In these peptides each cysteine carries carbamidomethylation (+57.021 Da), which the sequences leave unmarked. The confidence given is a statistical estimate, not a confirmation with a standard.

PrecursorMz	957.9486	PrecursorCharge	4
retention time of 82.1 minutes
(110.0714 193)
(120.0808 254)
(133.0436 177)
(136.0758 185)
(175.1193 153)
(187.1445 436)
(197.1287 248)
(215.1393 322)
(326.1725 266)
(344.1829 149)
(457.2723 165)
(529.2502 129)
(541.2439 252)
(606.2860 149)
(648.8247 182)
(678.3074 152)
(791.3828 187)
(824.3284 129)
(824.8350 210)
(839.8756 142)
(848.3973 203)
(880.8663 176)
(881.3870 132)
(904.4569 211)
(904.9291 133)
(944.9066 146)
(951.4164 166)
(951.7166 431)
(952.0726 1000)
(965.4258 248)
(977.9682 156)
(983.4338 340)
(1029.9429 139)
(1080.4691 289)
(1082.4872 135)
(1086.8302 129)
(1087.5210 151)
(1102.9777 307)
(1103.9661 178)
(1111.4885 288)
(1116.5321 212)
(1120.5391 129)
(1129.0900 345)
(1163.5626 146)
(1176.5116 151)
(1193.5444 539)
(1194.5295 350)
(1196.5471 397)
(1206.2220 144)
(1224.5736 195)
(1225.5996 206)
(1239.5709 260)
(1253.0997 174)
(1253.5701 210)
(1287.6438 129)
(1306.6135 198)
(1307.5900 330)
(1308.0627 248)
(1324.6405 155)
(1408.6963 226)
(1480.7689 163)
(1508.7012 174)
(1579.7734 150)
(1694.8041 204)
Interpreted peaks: 541.2439 y4, 678.3074 y5, 791.3828 y6, 951.4164 y7, 1080.4691 y8, 1193.5444 y9, 1306.6135 y10, 1508.7012 y12, 1579.7734 y13, 1694.8041 y14, 904.4569 y15^2, 977.9682 y16^2, 1116.5321 y19^2, 1196.5471 y20^2, 1253.0997 y21^2, 1086.8302 y27^3, 215.1393 b2, 344.1829 b3, 457.2723 b4, 1324.6405 b11, 1176.5116 y9-NH3, 197.1287 b2-H2O, 326.1725 b3-H2O, 1307.5900 b11-NH3, 1253.5701 b22-NH3^2, 187.1445 a2, 110.0714 immonium H, 120.0808 immonium F, 133.0436 immonium C(cam), 136.0758 immonium Y
Sequence: ITELNPHLM[Oxidation]CVLCGGYFIDATTIIECLHSFCK [high]
Modified residues: oxidation on M9 | Precursor error: -5.2 ppm | Bond coverage: 19 of 31 | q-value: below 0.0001 | Organism: Homo sapiens | Measured neutral mass: 3827.765 Da

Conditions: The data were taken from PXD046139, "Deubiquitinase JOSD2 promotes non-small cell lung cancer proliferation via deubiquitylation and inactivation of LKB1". This sample is of Homo sapiens origin. The study asks how the deubiquitinase JOSD2 promotes non-small cell lung cancer growth, and it identifies LKB1 as a substrate whose kinase activity JOSD2 suppresses. The sample: material: cell lysate affinity pull-down. Proteins were cut into peptides with trypsin. Run on Q Exactive Plus, fragmented with HCD.